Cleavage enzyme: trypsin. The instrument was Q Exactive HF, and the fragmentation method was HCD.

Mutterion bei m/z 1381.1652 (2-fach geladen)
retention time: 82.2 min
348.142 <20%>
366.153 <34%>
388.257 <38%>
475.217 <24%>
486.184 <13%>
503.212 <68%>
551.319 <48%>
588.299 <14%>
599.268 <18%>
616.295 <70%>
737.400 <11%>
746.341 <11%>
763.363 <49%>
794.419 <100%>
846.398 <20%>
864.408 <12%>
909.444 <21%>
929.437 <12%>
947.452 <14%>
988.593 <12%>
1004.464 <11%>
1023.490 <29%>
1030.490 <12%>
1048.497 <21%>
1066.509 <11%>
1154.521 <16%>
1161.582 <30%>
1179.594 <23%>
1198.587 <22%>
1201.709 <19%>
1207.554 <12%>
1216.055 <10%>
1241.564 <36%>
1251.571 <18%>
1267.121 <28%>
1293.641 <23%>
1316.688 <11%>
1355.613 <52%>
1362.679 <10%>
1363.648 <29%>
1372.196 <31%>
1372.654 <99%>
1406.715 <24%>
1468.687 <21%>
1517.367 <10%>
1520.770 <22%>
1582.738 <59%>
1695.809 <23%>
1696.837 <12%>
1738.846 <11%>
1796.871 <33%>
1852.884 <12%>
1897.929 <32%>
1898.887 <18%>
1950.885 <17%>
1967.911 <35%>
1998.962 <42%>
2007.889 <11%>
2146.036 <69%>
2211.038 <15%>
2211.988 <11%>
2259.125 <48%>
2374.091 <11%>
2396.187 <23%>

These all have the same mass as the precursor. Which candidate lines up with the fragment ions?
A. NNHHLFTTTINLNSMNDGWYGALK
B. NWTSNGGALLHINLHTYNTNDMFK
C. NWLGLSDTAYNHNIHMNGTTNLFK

A, i.e. NNHHLFTTTINLNSMNDGWYGALK.

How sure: high, 99%
Ions assigned: 388.257: y4, 551.319: y5, 737.400: y6, 794.419: y7, 909.444: y8, 1023.490: y9, 1154.521: y10, 1241.564: y11, 1355.613: y12, 1468.687: y13, 1582.738: y14, 1695.809: y15, 1796.871: y16, 1897.929: y17, 1998.962: y18, 2146.036: y19, 2259.125: y20, 2396.187: y21, 1198.587: y21^2, 1267.121: y22^2, 366.153: b3, 503.212: b4, 616.295: b5, 763.363: b6, 864.408: b7, 1066.509: b9, 1179.594: b10, 1293.641: b11, 1406.715: b12, 1520.770: b13, 1738.846: b15, 1852.884: b16, 1967.911: b17, 2211.038: b19, 2374.091: b20, 1216.055: b21^2, 1251.571: b22^2, 348.142: b3-H2O, 486.184: b4-NH3, 599.268: b5-NH3, 746.341: b6-NH3, 846.398: b7-H2O, 947.452: b8-H2O, 1048.497: b9-H2O, 1161.582: b10-H2O, 1950.885: b17-NH3, 2007.889: b18-NH3, 1004.464: b18-NH3^2, 1207.554: b21-NH3^2, 475.217: a4, 588.299: a5, 1372.654: parent-NH3^2